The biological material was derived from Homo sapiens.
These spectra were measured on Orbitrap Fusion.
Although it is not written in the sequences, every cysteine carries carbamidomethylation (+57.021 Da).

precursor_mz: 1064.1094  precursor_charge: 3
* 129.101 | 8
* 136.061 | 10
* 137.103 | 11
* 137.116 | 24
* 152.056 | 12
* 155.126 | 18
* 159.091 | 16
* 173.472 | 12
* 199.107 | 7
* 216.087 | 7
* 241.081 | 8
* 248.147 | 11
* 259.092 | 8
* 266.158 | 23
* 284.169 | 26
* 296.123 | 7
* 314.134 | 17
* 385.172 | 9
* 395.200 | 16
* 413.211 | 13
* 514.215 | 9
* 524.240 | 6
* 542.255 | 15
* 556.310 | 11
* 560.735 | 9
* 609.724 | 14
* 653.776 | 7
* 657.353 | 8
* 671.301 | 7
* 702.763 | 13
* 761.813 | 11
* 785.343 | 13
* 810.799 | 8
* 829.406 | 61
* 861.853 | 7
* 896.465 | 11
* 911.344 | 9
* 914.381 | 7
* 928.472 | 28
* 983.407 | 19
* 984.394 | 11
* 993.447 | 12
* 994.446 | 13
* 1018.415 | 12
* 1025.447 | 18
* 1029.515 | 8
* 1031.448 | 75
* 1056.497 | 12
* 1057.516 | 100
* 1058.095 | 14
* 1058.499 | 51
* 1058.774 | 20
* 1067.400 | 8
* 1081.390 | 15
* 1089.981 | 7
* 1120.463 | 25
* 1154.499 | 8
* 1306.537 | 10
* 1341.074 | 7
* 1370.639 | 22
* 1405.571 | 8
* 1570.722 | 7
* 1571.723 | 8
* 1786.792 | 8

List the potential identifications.
R(+10)EFITGDVEPTDAESEWHS(ph)ENEEEEK(+8)
Conf.: very high, 99%

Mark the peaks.
155.126: y1 +K(+8) | 284.169: y2 +E | 413.211: y3 +E | 542.255: y4 +E | 671.301: y5 +E | 785.343: y6 +N | 914.381: y7 +E | 1081.390: y8 +S(ph) | 609.724: y9²⁺ +H | 702.763: y10²⁺ +W | 810.799: y12²⁺ +SE | 1067.400: y17²⁺ | 556.310: b4 | 657.353: b5 +T | 829.406: b7 +GD | 928.472: b8 +V | 1057.516: b9 +E | 1370.639: b12 +PTD | 1570.722: b14 +AE | 1786.792: b16 +SE | 137.116: y1-H2O | 266.158: y2-H2O | 395.200: y3-H2O | 524.240: y4-H2O | 983.407: y8-H3PO4 | 1120.463: y9-H3PO4 | 560.735: y9-H3PO4²⁺ | 1306.537: y10-H3PO4 | 653.776: y10-H3PO4²⁺ | 761.813: y12-H3PO4²⁺ | 861.853: y14-H3PO4²⁺ | 1018.415: y17-H3PO4²⁺ | 1089.981: b19-H3PO4²⁺ | 1154.499: b20-H3PO4²⁺ | 1029.515: a9 | 1031.448: precursor-H3PO4³⁺ | 1058.095: precursor-H2O³⁺ | 199.107: internal PT | 241.081: internal EE-H2O | 259.092: internal EE | 296.123: internal PTD-H2O | 314.134: internal PTD | 385.172: internal PTDA | 514.215: internal PTDAE | 159.091: immonium W | 984.394: y8-H3PO4 13C | 1571.723: b14 13C

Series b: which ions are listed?
b4, b5, b7, b8, b9, b12, b14 and b16.

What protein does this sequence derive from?
Nucleosome assembly protein 1-like 4 (NAP1L4, Q99733), residues 107 to 132.

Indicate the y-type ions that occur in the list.
y1, y2, y3, y4, y5, y6, y7, y8, y9, y10, y12 and y17.

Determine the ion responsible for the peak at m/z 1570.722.
m/z 1570.722, ion b14, the first 14 residues (REFITGDVEPTDAE), charge 1+.